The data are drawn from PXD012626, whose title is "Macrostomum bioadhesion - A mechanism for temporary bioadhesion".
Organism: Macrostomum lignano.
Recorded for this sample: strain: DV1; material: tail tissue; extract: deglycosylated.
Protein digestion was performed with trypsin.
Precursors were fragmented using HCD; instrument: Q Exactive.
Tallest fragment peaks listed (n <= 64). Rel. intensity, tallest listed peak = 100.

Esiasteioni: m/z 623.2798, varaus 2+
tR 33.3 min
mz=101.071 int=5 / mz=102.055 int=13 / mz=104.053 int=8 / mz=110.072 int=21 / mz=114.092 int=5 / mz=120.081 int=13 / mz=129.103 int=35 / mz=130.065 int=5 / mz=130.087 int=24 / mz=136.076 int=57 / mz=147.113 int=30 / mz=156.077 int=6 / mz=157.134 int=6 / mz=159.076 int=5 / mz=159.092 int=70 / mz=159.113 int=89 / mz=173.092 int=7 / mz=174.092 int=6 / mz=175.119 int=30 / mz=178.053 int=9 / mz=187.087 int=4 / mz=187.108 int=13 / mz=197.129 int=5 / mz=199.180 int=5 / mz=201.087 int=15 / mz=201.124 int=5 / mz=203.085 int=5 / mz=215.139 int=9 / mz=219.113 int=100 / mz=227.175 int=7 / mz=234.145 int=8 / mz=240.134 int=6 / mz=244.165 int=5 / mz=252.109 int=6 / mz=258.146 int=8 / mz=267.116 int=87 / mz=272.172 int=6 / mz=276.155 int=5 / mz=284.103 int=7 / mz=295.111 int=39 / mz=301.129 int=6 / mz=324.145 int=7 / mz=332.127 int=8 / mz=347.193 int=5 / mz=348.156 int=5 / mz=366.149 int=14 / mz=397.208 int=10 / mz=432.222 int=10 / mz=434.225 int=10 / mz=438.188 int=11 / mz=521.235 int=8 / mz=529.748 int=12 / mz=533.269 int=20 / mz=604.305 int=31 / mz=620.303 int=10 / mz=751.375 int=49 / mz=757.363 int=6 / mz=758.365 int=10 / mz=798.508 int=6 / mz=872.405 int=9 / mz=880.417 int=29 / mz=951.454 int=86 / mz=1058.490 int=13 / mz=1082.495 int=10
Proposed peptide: YMAEFATGAER - 90%
PTMs: none | Calculated mass: 1244.5496 Da | Mass error: -3.6 ppm | Matched intensity: 55% | Cleavages seen: 8 of 10 | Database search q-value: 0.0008 | Residues whose order the peaks leave open: G8-E10
Ion assignments:
  175.119 y(1) +R
  432.222 y(4) +GAE
  533.269 y(5) +T
  604.305 y(6) +A
  751.375 y(7) +F
  880.417 y(8) +E
  951.454 y(9) +A
  1082.495 y(10) +M
  295.111 b(2) +YM
  366.149 b(3) +A
  267.116 a(2)
  159.076 internal TG
  173.092 internal AT
  201.087 internal AE
  203.085 internal MA
  219.113 internal FA
  332.127 internal MAE
  348.156 internal AEF
  102.055 E immonium
  104.053 M immonium
  120.081 F immonium
  136.076 Y immonium